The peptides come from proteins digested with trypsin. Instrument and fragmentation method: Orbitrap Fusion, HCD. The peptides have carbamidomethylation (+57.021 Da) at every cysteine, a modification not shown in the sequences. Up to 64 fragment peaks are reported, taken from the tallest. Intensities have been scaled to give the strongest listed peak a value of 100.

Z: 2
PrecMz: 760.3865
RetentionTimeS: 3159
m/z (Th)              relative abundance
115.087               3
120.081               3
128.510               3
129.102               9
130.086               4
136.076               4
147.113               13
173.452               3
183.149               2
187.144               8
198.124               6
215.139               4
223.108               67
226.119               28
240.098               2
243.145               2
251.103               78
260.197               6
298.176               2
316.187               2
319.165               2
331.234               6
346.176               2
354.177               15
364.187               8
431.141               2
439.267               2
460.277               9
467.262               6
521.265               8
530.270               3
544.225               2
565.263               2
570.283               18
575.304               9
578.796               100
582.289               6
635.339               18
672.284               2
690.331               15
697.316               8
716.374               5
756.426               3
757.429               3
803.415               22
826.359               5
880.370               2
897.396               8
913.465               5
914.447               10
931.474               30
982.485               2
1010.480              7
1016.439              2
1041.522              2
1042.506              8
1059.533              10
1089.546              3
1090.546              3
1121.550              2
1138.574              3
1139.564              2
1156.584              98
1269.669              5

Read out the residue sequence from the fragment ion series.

Precursor (2+) at m/z 760.3865: neutral mass 1518.758 Da.

y series, read from the C-terminus, starting from water plus a proton (19.018):
y1 147.113: +128.095 = K
y2 260.197: +113.084 = L/I
y3 331.234: +71.037 = A
y4 460.277: +129.043 = E
y5 575.304: +115.027 = D
y6 690.331: +115.027 = D
y7 803.415: +113.084 = L/I
y8 931.474: +128.059 = Q
y9 1059.533: +128.059 = Q
y10 1156.584: +97.051 = P
y11 1269.669: +113.085 = L/I
Between the last y ion and the whole peptide (MH+): 250.10 = possibly S + Y (order not shown)

Start at 1.007 (a proton) and follow the b series from the N-terminus:
b2 251.103: +250.096 = possibly S + Y (order not shown)
b3 364.187: +113.084 = L/I

What the steps support is {250.096}LPQQLDDEALK; they leave the rest open. L stands for leucine or isoleucine, which have the same mass.

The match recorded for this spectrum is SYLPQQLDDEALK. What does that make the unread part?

SY accounts for the 250.096 gap (calc. 250.095).
Calculated mass 1518.757 Da; observed 1518.758 Da.

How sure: very high, 99%
Interpreted peaks: 129.102 -> y1-18; 130.086 -> y1-17; 136.076 -> Imm-Y; 147.113 -> y1; 198.124 -> PQ-28 internal; 223.108 -> a2; 226.119 -> PQ internal; 251.103 -> b2; 260.197 -> y2; 331.234 -> y3; 346.176 -> b3-18; 354.177 -> PQQ internal; 364.187 -> b3; 431.141 -> DDEA internal; 460.277 -> y4; 467.262 -> LPQQ internal; 521.265 -> y9-18^2; 530.270 -> y9^2; 570.283 -> y10-17^2; 575.304 -> y5; 578.796 -> y10^2; 582.289 -> PQQLD internal; 635.339 -> y11^2; 690.331 -> y6; 697.316 -> PQQLDD internal; 803.415 -> y7; 913.465 -> y8-18; 914.447 -> y8-17; 931.474 -> y8; 1041.522 -> y9-18; 1042.506 -> y9-17; 1059.533 -> y9; 1138.574 -> y10-18; 1139.564 -> y10-17; 1156.584 -> y10; 1269.669 -> y11